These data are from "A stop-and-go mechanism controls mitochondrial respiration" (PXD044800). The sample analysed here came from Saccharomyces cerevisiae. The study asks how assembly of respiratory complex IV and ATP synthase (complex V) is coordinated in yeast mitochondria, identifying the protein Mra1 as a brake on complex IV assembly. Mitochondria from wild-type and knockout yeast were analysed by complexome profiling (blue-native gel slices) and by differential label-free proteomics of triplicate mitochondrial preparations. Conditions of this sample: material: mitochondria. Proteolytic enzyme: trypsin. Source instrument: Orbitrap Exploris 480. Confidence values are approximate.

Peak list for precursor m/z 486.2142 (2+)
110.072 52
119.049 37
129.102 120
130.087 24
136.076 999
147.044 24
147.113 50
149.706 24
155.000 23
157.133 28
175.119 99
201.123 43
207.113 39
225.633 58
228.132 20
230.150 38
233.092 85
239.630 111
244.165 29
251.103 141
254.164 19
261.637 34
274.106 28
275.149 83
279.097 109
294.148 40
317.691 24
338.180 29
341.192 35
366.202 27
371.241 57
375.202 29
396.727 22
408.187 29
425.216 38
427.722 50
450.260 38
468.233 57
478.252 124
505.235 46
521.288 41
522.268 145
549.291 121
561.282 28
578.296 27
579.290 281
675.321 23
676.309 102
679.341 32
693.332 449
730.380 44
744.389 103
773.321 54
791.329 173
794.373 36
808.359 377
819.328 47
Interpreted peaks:
mz,ion
136.076,Y immonium
175.119,y(1)
251.103,a(2)
261.637,y(4)(2+)
279.097,b(2)
338.180,y(2)
408.187,y(3)-NH3
425.216,y(3)
522.268,y(4)
561.282,y(5)-H2O
579.290,y(5)
675.321,y(6)-H2O
676.309,y(6)-NH3
693.332,y(6)
791.329,y(7)-NH3
808.359,y(7)
Potential peptides:
* YDNGPSYR, high, 99%
Error: -0.6 ppm | Explained intensity: 61% | Bond coverage: 7 of 7 | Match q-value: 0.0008 | Source protein: Mitochondrial metalloendopeptidase OMA1 (OMA1, P36163) | Residues: 35-42 | Taxon: Saccharomyces cerevisiae | Measured neutral mass: 970.414 Da